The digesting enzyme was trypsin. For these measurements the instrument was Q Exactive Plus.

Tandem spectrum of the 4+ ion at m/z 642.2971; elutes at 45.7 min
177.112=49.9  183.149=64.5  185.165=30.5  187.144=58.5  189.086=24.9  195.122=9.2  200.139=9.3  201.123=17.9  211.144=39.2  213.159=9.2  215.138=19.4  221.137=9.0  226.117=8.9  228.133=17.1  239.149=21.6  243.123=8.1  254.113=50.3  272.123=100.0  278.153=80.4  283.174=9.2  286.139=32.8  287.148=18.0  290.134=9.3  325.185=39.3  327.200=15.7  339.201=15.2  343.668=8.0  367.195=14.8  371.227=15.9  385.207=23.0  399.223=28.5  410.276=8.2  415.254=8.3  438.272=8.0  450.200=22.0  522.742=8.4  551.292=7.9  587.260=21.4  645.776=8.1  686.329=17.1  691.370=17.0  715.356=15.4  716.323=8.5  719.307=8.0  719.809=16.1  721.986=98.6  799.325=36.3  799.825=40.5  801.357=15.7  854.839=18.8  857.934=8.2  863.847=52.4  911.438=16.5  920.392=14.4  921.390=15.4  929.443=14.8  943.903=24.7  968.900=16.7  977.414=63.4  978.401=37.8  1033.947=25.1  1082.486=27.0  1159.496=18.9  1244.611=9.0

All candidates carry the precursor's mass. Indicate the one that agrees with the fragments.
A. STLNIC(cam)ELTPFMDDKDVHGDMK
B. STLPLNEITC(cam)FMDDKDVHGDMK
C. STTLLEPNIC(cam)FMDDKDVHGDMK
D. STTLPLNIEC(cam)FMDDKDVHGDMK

Select D (STTLPLNIEC(cam)FMDDKDVHGDMK). Matched b and y ions per candidate: 12 for A, 14 for B, 16 for C and 20 for D.

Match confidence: firm
Fragment ions: 183.149 (LP-CO internal) | 187.144 (TL-CO internal) | 189.086 (b2) | 200.139 (LN-CO internal) | 211.144 (LP internal) | 215.138 (TL internal) | 228.133 (LN internal) | 272.123 (b3-H2O) | 278.153 (y2) | 290.134 (b3) | 325.185 (PLN internal) | 343.668 (y6 2+) | 385.207 (b4-H2O) | 438.272 (LPLN internal) | 450.200 (y4) | 522.742 (y9 2+) | 587.260 (y5) | 645.776 (y11 2+) | 686.329 (y6) | 719.307 (y12 2+) | 721.986 (y18 3+) | 799.325 (y13 2+) | 799.825 (y13 2+ 13C) | 801.357 (y7) | 854.839 (y14-H2O 2+) | 863.847 (y14 2+) | 911.438 (y8-H2O) | 920.392 (y15 2+) | 929.443 (y8) | 968.900 (y16-NH3 2+) | 977.414 (y16 2+) | 1033.947 (y17 2+) | 1082.486 (y18 2+) | 1159.496 (y10)